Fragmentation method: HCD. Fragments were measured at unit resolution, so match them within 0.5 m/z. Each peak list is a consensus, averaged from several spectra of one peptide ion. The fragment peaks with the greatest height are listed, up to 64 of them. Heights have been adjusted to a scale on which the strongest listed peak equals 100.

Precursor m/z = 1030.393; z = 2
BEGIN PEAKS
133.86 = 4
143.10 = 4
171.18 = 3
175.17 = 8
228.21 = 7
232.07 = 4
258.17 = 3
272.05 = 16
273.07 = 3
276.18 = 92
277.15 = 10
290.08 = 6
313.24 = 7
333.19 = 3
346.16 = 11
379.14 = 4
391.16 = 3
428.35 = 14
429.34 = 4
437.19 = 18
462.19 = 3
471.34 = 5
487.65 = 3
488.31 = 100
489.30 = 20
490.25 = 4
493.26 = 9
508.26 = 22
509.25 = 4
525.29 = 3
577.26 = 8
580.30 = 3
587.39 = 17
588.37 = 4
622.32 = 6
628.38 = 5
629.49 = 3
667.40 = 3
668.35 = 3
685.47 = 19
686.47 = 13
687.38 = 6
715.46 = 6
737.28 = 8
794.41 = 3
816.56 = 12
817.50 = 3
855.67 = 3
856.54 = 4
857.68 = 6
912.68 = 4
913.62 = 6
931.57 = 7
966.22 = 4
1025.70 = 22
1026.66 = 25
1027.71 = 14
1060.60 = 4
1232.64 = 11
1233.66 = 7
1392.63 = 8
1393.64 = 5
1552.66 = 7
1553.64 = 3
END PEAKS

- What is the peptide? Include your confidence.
  (+42.01)-SC(+57.02)FAC(+57.02)C(+57.02)GDEDTQVPDTR
Assignment confidence: 0.99

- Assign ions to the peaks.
  175.17: y1
258.17: y2-H2O
272.05: b2-H2O
276.18: y2
290.08: b2
391.16: y3
437.19: b3
471.34: y4-NH3
488.31: y4
489.30: y4 isotope
508.26: b4
509.25: b4 isotope
587.39: y5
715.46: y6
816.56: y7
817.50: y7 isotope
913.62: y8-H2O
931.57: y8
1060.60: y9
1232.64: y11
1233.66: y11 isotope
1392.63: y12
1393.64: y12 isotope
1552.66: y13
1553.64: y13 isotope